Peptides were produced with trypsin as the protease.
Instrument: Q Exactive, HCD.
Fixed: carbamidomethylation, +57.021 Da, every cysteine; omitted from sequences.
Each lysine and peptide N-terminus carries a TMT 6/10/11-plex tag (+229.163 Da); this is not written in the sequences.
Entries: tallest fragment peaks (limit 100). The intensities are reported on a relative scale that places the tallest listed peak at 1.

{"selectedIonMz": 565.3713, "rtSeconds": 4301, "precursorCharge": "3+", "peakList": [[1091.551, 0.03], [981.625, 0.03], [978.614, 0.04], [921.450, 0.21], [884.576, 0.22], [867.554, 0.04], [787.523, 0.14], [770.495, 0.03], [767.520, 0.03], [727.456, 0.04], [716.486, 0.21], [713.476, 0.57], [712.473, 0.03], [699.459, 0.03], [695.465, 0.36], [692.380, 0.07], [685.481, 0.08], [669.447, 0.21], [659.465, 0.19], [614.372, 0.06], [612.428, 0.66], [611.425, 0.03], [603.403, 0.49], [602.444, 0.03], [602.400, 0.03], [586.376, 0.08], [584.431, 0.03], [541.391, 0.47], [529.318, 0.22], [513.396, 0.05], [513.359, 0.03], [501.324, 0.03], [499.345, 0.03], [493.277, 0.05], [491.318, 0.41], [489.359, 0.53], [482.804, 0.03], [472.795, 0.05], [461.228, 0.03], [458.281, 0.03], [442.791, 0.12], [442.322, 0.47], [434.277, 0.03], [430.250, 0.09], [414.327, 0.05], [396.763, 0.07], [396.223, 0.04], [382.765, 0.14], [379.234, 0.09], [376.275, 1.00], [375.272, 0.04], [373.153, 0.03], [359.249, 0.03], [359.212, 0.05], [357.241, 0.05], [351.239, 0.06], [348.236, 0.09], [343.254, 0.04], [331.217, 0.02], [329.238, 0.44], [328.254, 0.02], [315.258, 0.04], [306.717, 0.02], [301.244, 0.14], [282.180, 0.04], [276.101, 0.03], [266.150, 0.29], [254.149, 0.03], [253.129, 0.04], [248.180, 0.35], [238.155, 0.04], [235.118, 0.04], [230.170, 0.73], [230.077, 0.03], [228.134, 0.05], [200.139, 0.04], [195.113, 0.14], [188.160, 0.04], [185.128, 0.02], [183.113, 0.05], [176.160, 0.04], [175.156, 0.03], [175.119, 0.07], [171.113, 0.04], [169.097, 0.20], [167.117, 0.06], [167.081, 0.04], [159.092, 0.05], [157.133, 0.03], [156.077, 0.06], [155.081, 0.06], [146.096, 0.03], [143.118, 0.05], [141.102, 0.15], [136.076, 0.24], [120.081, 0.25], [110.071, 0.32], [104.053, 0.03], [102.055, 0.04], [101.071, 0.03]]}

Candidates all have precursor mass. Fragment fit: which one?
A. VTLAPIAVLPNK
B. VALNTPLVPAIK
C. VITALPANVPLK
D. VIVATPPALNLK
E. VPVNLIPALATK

D fits best. Ion matches (b and y): 2 for A, 4 for B, 5 for C, 15 for D and 2 for E.

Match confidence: firm, 99%
Assignments:
- internal-PA-28, 141.10
- internal-VA-28, 143.12
- internal-AL-28, 157.13
- internal-PP-28, 167.12
- internal-PA, 169.10
- internal-VA, 171.11
- internal-AL, 185.13
- internal-PP, 195.11
- internal-LN-28, 200.14
- internal-LN, 228.13
- intact tag, 230.17
- internal-PPA, 266.15
- internal-PAL, 282.18
- a1, 301.24
- b1, 329.24
- y1-17, 359.25
- y1, 376.28
- internal-PPAL, 379.23
- internal-PALN, 396.22
- a2, 414.33
- y6-17^2, 434.28
- b2, 442.32
- y6^2, 442.79
- y7-17^2, 482.80
- y2, 489.36
- y7^2, 491.32
- internal-PPALN, 493.28
- a3, 513.40
- b3, 541.39
- a4, 584.43
- y3-17, 586.38
- y3, 603.40
- b4, 612.43
- a5, 685.48
- b5-18, 695.47
- y4-17, 699.46
- b5, 713.48
- y4, 716.49
- y5-17, 770.50
- y5, 787.52
- y6-17, 867.55
- y6, 884.58
- b8, 978.61
- y7, 981.63